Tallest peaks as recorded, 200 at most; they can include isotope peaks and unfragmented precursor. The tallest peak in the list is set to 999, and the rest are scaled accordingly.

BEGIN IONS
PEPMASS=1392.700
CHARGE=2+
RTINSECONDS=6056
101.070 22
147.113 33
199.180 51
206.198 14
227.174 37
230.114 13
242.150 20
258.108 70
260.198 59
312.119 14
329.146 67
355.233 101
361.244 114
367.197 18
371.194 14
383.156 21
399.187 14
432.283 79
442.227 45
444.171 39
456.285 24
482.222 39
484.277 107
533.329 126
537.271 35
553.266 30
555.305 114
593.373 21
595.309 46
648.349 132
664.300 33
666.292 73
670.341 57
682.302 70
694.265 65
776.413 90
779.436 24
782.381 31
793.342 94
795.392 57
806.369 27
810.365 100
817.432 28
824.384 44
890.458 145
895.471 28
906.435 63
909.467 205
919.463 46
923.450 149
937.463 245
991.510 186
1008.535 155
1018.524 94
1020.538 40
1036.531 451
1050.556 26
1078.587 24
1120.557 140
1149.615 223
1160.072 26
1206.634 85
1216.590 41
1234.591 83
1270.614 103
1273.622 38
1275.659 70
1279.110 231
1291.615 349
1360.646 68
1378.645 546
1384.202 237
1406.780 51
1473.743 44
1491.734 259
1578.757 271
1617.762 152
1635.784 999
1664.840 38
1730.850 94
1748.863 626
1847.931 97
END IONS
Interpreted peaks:
1635.784: y_16
1748.863: y_17
1378.645: y_13
1036.531: b_10
1291.615: y_12
1578.757: y_15
1491.734: y_14
937.463: b_9
1149.615: b_11
909.467: a_9
991.510: y_9
1008.535: a_10
1617.762: y_16-H2O
890.458: y_8
1120.557: y_10
648.349: y_6
533.329: y_5
361.244: y_3
484.277: b_4
1270.614: y_25-H2O 2+
355.233: b_3
1847.931: y_18
1018.524: b_10-H2O
1730.850: y_17-H2O
776.413: y_7
1206.634: b_12
1234.591: y_11
432.283: y_4
258.108: int(QE)
1275.659: b_13-H2O
1360.646: y_13-H2O
329.146: int(QEA)
260.198: y_2
670.341: b_6
199.180: a_2
442.227: int(IQEA)
824.384: b_8
1216.590: y_11-H2O
444.171: int(QEAD)
1664.840: b_17
227.174: b_2
147.113: y_1
806.369: b_8-H2O
456.285: a_4
101.070: immonium Q
383.156: int(DN(-17.03)GL)
242.150: int(IQ)
367.197: int(N(-17.03)GLV)
371.194: int(IQE)
230.114: int(QE-CO)
Potential peptides:
- LIQEADN(-17.03)GLVLGSLSGNETNQDTATLK	0.75
Measured neutral mass: 2783.385 Da

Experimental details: The material is from Paramecium triaurelia. Conditions of this sample: strain: 51; material: whole cells; time: about 1.5 h before onset of autogamy; extract: anti-FLAG immunoprecipitation. Digestion was done with trypsin. The mass spectrometer used for acquisition was LTQ Orbitrap Elite.